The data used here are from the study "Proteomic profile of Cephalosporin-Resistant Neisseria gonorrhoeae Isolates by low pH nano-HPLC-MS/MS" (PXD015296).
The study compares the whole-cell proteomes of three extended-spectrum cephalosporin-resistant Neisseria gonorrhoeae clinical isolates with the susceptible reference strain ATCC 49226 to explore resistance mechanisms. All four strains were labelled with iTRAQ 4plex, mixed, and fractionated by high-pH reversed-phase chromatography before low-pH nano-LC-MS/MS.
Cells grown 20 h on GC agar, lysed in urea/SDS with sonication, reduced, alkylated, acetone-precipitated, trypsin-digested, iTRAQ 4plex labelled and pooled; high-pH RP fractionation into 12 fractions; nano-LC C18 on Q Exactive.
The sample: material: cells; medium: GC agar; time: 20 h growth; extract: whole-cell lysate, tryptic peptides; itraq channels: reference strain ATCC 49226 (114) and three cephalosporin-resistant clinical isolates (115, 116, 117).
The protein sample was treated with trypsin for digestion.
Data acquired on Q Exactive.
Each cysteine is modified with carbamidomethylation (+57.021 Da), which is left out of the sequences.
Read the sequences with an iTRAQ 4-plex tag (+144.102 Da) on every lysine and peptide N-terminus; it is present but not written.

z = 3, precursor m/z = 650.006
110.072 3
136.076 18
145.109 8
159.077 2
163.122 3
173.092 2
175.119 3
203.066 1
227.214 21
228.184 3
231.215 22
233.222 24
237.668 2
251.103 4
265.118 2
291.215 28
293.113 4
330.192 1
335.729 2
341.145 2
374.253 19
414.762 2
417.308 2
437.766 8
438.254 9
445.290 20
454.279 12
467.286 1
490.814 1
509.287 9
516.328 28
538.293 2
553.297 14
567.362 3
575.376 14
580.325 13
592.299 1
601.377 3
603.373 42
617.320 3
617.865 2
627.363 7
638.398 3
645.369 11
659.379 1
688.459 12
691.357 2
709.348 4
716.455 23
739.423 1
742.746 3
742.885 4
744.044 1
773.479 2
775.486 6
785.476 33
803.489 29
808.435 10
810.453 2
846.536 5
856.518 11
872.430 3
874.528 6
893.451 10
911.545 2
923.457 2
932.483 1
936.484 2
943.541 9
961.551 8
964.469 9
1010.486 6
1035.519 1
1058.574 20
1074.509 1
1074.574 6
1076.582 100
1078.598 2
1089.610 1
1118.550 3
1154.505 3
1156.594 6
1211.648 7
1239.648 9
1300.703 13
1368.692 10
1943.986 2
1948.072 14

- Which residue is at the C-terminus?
  K, lysine.

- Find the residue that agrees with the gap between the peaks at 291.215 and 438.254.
  The two peaks differ by 147.039; this matches methionine (M) with oxidation, residue mass 147.035.

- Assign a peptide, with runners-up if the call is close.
  KGELSASDYEAAM[+15.9949]K (99%)

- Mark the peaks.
  136.076: immonium Y; 145.109: cleaved tag; 159.077: int SA; 203.066: int SD; 237.668: b2(2+); 265.118: int YE-CO; 291.215: y1; 293.113: int YE; 374.253: y2-CH4SO; 417.308: b1; 437.766: b6(2+); 438.254: y2; 445.290: y3-CH4SO; 509.287: y3; 516.328: y4-CH4SO; 575.376: a3; 580.325: y4; 603.373: b3; 645.369: y5-CH4SO; 688.459: a4; 691.357: y5-H2O; 716.455: b4; 785.476: b5-H2O; 803.489: b5; 808.435: y6-CH4SO; 856.518: b6-H2O; 872.430: y6; 874.528: b6; 923.457: y7-CH4SO; 943.541: b7-H2O; 961.551: b7; 1010.486: y8-CH4SO; 1058.574: b8-H2O; 1076.582: b8; 1211.648: a9; 1239.648: b9; 1368.692: b10
Looks chimeric with: RHDPENAATTAAIYK, charge 3, m/z 649.35; its peaks: 454.279: y2; 553.297: b3; 567.362: y3; 638.398: y4; 964.469: b7